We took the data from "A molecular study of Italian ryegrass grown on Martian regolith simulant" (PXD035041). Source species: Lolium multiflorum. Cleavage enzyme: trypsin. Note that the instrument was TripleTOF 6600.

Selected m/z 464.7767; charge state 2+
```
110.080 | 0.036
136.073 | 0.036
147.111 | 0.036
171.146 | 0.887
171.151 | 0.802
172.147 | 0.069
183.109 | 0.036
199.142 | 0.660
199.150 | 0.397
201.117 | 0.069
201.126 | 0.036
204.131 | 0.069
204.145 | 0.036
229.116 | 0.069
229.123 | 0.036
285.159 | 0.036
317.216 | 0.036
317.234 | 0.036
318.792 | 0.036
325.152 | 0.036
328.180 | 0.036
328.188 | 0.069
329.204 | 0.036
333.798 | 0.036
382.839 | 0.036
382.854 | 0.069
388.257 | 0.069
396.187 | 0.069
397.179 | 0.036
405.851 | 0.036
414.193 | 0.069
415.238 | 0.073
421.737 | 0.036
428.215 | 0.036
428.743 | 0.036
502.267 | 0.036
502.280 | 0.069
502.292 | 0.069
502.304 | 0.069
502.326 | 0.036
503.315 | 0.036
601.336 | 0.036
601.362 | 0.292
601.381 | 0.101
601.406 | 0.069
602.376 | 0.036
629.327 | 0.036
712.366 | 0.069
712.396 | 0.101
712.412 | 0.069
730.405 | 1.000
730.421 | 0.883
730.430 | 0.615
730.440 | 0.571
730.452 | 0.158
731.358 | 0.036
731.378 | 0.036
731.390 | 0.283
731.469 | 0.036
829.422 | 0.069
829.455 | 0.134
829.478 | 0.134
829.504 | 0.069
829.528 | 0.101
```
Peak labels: 730.405 (y7); 171.151 (a2); 199.142 (b2); 601.362 (y6); 829.478 (y8); 712.396 (y7-18); 415.238 (y8^2); 204.131 (y2); 328.188 (b3); 388.257 (y4); 414.193 (internal EVNA); 502.304 (y5); 147.111 (y1); 285.159 (internal VNA); 317.216 (y3); 503.315 (y5+i)
Candidate peptides:
- VVEVNALGK, probability 0.99
Modifications: none | Elemental formula: C41H73N11O13 | Mass error: -0.1 ppm | Bonds covered: 8 of 8 | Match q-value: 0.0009 | Order taken from the database: none